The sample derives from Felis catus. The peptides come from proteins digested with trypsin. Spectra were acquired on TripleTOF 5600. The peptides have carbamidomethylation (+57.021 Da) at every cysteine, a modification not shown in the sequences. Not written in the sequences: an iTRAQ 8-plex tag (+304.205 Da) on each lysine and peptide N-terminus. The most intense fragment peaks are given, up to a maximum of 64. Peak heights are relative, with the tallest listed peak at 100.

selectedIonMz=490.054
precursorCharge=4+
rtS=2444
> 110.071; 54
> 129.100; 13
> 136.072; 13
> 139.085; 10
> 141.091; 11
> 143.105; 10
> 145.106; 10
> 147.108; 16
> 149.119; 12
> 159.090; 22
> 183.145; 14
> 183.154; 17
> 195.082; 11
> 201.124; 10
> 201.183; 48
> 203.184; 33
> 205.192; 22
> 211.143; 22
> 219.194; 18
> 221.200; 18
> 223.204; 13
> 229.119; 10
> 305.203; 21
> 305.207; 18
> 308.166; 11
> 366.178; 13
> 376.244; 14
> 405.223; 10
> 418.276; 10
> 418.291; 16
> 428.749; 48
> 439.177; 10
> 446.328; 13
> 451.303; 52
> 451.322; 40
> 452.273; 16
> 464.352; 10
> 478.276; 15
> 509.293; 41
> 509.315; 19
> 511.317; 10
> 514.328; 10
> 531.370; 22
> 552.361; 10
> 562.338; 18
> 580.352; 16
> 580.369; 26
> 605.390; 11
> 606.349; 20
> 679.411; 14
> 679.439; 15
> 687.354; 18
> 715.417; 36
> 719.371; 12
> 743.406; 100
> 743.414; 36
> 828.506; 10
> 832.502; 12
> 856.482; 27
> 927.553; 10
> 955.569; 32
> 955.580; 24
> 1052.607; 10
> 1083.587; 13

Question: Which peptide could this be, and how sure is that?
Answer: FGPHLVPILVEK
Chance of being right: 99%

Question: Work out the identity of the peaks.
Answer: 110.071 (immonium H), 428.749 (b5++), 509.293 (b2), 451.322 (y1), 715.417 (a4), 743.414 (b4), 955.569 (b6), 856.482 (b5), 580.369 (y2), 606.349 (b3), 562.338 (y2-H2O), 305.207 (cleaved tag), 452.273 (b1), 679.439 (y3), 478.276 (b6++), 405.223 (internal GPHL), 1052.607 (b7)

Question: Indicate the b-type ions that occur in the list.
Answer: b1, b2, b3, b4, b5, b6 and b7.

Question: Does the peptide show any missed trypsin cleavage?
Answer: None.